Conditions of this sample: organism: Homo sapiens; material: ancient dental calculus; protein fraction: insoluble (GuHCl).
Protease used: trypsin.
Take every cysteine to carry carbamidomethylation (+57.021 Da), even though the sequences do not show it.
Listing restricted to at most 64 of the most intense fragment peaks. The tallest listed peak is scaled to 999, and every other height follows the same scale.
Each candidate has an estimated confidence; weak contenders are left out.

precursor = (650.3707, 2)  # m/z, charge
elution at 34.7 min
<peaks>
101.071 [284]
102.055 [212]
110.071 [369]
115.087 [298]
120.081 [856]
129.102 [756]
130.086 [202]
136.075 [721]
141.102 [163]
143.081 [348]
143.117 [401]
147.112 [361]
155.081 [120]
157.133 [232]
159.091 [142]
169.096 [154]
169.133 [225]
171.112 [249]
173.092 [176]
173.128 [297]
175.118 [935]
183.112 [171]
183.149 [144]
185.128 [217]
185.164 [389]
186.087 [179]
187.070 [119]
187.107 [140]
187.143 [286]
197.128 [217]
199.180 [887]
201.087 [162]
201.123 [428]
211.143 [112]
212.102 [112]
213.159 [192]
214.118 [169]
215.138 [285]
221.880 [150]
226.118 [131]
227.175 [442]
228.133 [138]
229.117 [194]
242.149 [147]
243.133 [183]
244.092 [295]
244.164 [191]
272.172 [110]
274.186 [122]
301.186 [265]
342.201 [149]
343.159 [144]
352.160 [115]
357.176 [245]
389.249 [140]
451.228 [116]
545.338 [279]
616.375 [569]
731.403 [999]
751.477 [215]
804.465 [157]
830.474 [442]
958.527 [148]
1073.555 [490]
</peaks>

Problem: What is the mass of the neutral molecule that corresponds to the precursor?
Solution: It is 1298.727 Da, since (m/z − 1.00728) × 2 gives that value.

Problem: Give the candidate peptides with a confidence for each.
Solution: ILN[Deamidated]QVN[Deamidated]AGVLTR (confidence 0.99)

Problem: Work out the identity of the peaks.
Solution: 175.118 -> y1 +R | 389.249 -> y3 +LT | 545.338 -> y5 +GV | 616.375 -> y6 +A | 731.403 -> y7 +N[Deamidated] | 830.474 -> y8 +V | 958.527 -> y9 +Q | 1073.555 -> y10 +N[Deamidated] | 227.175 -> b2 +IL | 342.201 -> b3 +N[Deamidated] | 199.180 -> a2 | 228.133 -> internal AGV | 244.092 -> internal N[Deamidated]AG | 343.159 -> internal N[Deamidated]QV | 357.176 -> internal LN[Deamidated]Q | 101.071 -> imm. Q